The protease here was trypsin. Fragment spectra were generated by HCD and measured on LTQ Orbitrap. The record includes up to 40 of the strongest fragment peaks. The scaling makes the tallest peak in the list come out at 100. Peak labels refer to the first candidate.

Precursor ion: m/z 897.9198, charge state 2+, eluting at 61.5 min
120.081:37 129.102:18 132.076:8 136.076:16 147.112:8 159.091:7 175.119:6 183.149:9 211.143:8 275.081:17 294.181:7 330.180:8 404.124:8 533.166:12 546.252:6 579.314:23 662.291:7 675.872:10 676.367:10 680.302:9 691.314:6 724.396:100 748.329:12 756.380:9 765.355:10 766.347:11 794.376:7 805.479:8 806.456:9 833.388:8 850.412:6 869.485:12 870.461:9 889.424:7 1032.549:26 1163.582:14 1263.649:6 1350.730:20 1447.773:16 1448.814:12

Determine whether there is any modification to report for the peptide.
Yes. Reportable: carbamidomethylation on C2.

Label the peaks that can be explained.
imm(F) = 120.081, y1-18 = 129.102, y1 = 147.112, imm(W) = 159.091, b2 = 275.081, b3 = 404.124, b4 = 533.166, y6 = 806.456, y8 = 1032.549, y9 = 1163.582

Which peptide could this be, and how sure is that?
NC(cam)EEVMPEWLNFVK [almost certain, 98%]

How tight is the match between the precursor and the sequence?
The calculated value is m/z 897.9131, and the resulting error is +7.4 ppm.

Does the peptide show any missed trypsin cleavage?
None were missed.